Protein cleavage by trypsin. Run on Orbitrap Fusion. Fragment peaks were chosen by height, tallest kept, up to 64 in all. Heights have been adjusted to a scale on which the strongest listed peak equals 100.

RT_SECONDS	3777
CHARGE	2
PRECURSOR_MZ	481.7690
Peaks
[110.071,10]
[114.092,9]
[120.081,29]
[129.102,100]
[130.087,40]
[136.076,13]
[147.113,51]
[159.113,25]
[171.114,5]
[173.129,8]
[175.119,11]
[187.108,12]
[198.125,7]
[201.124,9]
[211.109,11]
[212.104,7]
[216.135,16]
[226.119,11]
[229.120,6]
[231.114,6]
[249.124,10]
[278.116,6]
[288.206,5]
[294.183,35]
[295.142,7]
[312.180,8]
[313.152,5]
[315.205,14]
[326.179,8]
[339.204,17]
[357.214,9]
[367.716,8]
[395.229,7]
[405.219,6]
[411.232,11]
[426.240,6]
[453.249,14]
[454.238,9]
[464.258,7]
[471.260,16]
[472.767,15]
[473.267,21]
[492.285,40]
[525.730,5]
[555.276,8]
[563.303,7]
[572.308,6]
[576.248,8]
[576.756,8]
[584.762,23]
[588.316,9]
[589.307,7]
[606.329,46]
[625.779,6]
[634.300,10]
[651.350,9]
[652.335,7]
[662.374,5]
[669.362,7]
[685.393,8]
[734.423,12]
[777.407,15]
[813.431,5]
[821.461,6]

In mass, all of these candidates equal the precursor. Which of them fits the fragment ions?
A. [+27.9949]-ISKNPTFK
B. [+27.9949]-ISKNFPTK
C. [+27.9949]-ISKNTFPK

A, peptide [+27.9949]-ISKNPTFK. The b and y ions that match come to 13 for A, 10 for B and 11 for C.

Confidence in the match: 0.90
Annotated peaks: a1 = 114.092, imm(F) = 120.081, y1-H2O = 129.102, y1-NH3 = 130.087, y1 = 147.113, SK-H2O internal = 198.125, a2 = 201.124, b2-H2O = 211.109, NP internal = 212.104, SK internal = 216.135, b2 = 229.120, TF-H2O internal = 231.114, TF internal = 249.124, y2 = 294.183, NPT-H2O internal = 295.142, NPT internal = 313.152, b6-H2O++ = 326.179, b3-H2O = 339.204, b3 = 357.214, y6++ = 367.716, y3 = 395.229, y7++ = 411.232, b4-H2O = 453.249, b4 = 471.260, prec-H2O++ = 472.767, y4 = 492.285, y5-H2O = 588.316, y5-NH3 = 589.307, y5 = 606.329, b6-H2O = 651.350, b6-NH3 = 652.335, b6 = 669.362, y6 = 734.423, y7 = 821.461